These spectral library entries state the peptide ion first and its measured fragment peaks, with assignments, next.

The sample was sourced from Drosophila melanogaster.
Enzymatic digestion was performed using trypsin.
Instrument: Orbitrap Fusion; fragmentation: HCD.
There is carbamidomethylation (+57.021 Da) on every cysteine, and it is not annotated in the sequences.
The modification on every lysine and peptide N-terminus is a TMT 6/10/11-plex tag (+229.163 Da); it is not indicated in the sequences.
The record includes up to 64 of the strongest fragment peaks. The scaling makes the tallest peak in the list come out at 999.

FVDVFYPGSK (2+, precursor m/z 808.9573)
110.071 : 236 / 118.687 : 29 / 120.081 : 172 <F immonium> / 136.075 : 240 <Y immonium> / 156.076 : 60 / 156.220 : 29 / 165.171 : 23 / 174.823 : 28 / 175.119 : 37 / 176.159 : 59
186.123 : 47 / 188.160 : 69 / 201.123 : 50 / 209.103 : 33 / 211.144 : 39 / 215.102 : 45 <VD internal> / 227.956 : 56 / 227.966 : 57 / 230.170 : 803 <whole tag> / 237.135 : 27
261.606 : 30 / 349.244 : 130 <a1> / 362.171 : 39 <DVF internal> / 365.238 : 28 / 376.275 : 190 <y1> / 377.238 : 318 <b1> / 403.663 : 32 / 448.312 : 49 <a2> / 457.296 : 42 / 459.256 : 43
463.262 : 31 / 463.309 : 102 <y2> / 476.306 : 161 <b2> / 515.302 : 38 / 520.329 : 73 <y3> / 570.377 : 32 / 575.373 : 27 / 586.341 : 78 / 591.334 : 854 <b3> / 599.372 : 36 <y4-H2O>
617.382 : 999 <y4> / 649.407 : 28 / 649.862 : 38 / 662.407 : 65 <a4> / 685.406 : 45 / 690.402 : 413 <b4> / 780.444 : 203 <y5> / 800.438 : 56 <prec-NH3²⁺> / 818.192 : 34 / 837.470 : 380 <b5>
927.518 : 133 <y6> / 969.502 : 35 / 972.538 : 94 <a6> / 1000.533 : 234 <b6> / 1015.549 : 39 / 1026.586 : 61 <y7> / 1141.609 : 66 <y8> / 1240.673 : 43 <y9> / 1244.535 : 30 / 1458.787 : 74
1461.795 : 53
Estimated confidence: high

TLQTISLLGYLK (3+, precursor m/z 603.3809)
110.071 : 82 / 119.717 : 67 / 120.081 : 71 / 136.075 : 661 <Y immonium> / 159.091 : 466 / 175.119 : 310 / 175.690 : 65 / 176.159 : 85 / 182.670 : 65 / 183.113 : 96 <IS-H2O internal>
201.123 : 159 <IS internal> / 217.449 : 66 / 227.956 : 185 / 230.170 : 557 <whole tag> / 259.589 : 67 / 284.160 : 115 / 286.684 : 191 / 297.242 : 74 / 328.203 : 122 / 337.208 : 199
350.208 : 65 / 354.412 : 68 / 360.940 : 66 / 376.275 : 977 <y1> / 377.180 : 63 / 428.261 : 154 / 431.621 : 69 / 437.265 : 147 / 442.735 : 68 / 444.301 : 240 <b2>
461.329 : 106 / 489.359 : 560 <y2> / 530.292 : 118 / 544.364 : 99 <a3> / 571.360 : 80 / 572.361 : 600 <b3> / 588.939 : 66 / 652.424 : 264 <y3> / 655.398 : 274 <b4-H2O> / 658.352 : 139
673.407 : 789 <b4> / 709.444 : 999 <y4> / 758.494 : 81 <a5> / 773.389 : 69 / 786.491 : 197 <b5> / 804.728 : 69 / 822.528 : 277 <y5> / 845.430 : 88 / 855.512 : 804 <b6-H2O> / 873.524 : 497 <b6>
943.494 : 139 / 958.612 : 92 <a7> / 968.599 : 163 <b7-H2O> / 986.611 : 166 <b7> / 1014.766 : 74 / 1047.494 : 212 / 1048.499 : 243 / 1050.505 : 116 / 1051.499 : 147 / 1156.710 : 94 <b9>
1491.688 : 77 / 1582.541 : 70
Estimated confidence: high

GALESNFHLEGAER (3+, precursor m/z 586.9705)
110.071 : 999 <H immonium> / 112.087 : 46 <R-NH3 immonium> / 116.071 : 52 / 120.081 : 519 <F immonium> / 133.043 : 45 / 136.076 : 252 / 158.092 : 75 <y1-NH3> / 175.119 : 328 <y1> / 223.155 : 59 <HL-CO internal> / 227.964 : 34
230.169 : 170 <whole tag> / 251.150 : 42 <HL internal> / 258.108 : 34 <EGA internal> / 269.124 : 32 / 285.134 : 36 <FH internal> / 287.134 : 38 <y2-NH3> / 288.082 : 31 / 288.203 : 59 / 297.699 : 76 / 300.155 : 29 <LEG internal>
311.697 : 397 / 330.233 : 47 <a2> / 358.228 : 138 <b2> / 376.276 : 64 / 379.232 : 66 / 393.229 : 114 / 406.205 : 45 <y7²⁺> / 414.291 : 50 / 428.748 : 53 / 432.219 : 186 <y4>
443.318 : 44 <a3> / 457.259 : 51 / 471.312 : 186 <b3> / 485.328 : 340 / 487.271 : 110 / 491.769 : 34 / 520.772 : 36 / 522.303 : 35 / 529.286 : 32 / 539.329 : 69
543.251 : 43 <y5-H2O> / 543.283 : 33 <b8²⁺> / 561.262 : 228 <y5> / 572.361 : 41 <a4> / 594.393 : 33 / 600.354 : 206 <b4> / 622.387 : 215 / 634.340 : 103 / 669.375 : 57 <b5-H2O> / 674.346 : 349 <y6>
684.331 : 38 / 686.399 : 56 / 687.387 : 157 <b5> / 773.435 : 87 <a6> / 783.420 : 42 <b6-H2O> / 801.430 : 380 <b6> / 811.404 : 178 <y7> / 885.344 : 35 / 920.502 : 112 <a7> / 948.496 : 142 <b7>
1014.538 : 30 / 1015.538 : 137 / 1018.543 : 47 / 1159.546 : 33 <y10>
Estimated confidence: high

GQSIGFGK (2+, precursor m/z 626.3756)
110.071 : 114 / 120.081 : 42 <F immonium> / 167.093 : 27 / 173.149 : 58 / 175.119 : 43 / 176.160 : 95 / 186.153 : 71 / 188.160 : 96 / 218.150 : 31 / 227.963 : 44
230.170 : 999 <whole tag> / 248.180 : 34 / 259.197 : 74 <a1> / 287.191 : 188 <b1> / 289.207 : 26 / 304.218 : 42 / 317.202 : 31 / 374.224 : 34 / 376.275 : 204 <y1> / 387.255 : 128 <a2>
415.250 : 245 <b2> / 422.317 : 26 / 430.249 : 33 / 433.297 : 306 <y2> / 445.297 : 41 / 473.294 : 41 / 474.287 : 159 <a3> / 479.262 : 33 / 480.258 : 32 / 502.282 : 536 <b3>
502.311 : 38 / 527.302 : 48 / 569.361 : 28 / 580.364 : 170 <y3> / 587.373 : 237 <a4> / 597.357 : 33 <b4-H2O> / 598.341 : 30 <b4-NH3> / 611.377 : 26 / 615.366 : 296 <b4> / 615.405 : 34
617.372 : 59 <prec-H2O²⁺> / 617.864 : 77 <prec-NH3²⁺> / 637.387 : 649 <y4> / 672.388 : 218 <b5> / 750.471 : 179 <y5> / 779.408 : 54 / 791.461 : 171 <a6> / 819.455 : 168 <b6> / 837.503 : 265 <y6> / 872.127 : 26
876.480 : 77 <b7> / 893.506 : 26 / 894.488 : 105 / 935.499 : 45 / 965.561 : 74 <y7> / 1004.588 : 26 / 1022.586 : 196 / 1064.599 : 27 / 1075.611 : 59 / 1076.602 : 90
1079.616 : 30 / 1093.628 : 593 / 1096.634 : 322 / 1098.621 : 30
Estimated confidence: high